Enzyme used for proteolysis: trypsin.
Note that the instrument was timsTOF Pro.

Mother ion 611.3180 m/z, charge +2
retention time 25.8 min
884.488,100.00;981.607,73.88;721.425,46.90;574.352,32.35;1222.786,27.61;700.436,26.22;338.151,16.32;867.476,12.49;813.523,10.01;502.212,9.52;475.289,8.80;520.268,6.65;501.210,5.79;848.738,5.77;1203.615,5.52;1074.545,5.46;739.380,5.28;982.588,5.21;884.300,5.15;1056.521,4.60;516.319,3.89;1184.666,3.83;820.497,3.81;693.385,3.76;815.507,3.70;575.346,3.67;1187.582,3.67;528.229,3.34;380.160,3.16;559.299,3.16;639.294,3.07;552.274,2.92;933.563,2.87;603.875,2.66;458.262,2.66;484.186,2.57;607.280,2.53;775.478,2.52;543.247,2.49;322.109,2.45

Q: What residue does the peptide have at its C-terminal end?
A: The residue is lysine (K).

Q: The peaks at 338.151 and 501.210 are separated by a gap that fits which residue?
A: Gap: 163.059 | Match: tyrosine (Y) | Residue mass: 163.063

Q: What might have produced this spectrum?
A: FW(+3.99)YFVSQLK
Estimated confidence: fairly high

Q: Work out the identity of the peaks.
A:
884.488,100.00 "y(7)";981.607,73.88 "none";721.425,46.90 "y(6)";574.352,32.35 "y(5)";1222.786,27.61 "none";700.436,26.22 "none";338.151,16.32 "b(2)";867.476,12.49 "y(7)-NH3";813.523,10.01 "none";502.212,9.52 "none";475.289,8.80 "y(4)";520.268,6.65 "none";501.210,5.79 "b(3)";848.738,5.77 "none";1203.615,5.52 "none";1074.545,5.46 "y(8)";739.380,5.28 "none";982.588,5.21 "none";884.300,5.15 "none";1056.521,4.60 "none";516.319,3.89 "none";1184.666,3.83 "none";820.497,3.81 "none";693.385,3.76 "none";815.507,3.70 "none";575.346,3.67 "none";1187.582,3.67 "none";528.229,3.34 "none";380.160,3.16 "none";559.299,3.16 "none";639.294,3.07 "none";552.274,2.92 "none";933.563,2.87 "none";603.875,2.66 "none";458.262,2.66 "y(4)-NH3";484.186,2.57 "none";607.280,2.53 "none";775.478,2.52 "none";543.247,2.49 "none";322.109,2.45 "none"

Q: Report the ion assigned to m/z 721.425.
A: The m/z 721.425 peak is y(6), meaning the last 6 residues (FVSQLK), charge 1+.

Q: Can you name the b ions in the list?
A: b2 and b3.

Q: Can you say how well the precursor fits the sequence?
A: Error in ppm: -1.3 (calculated m/z 611.3188).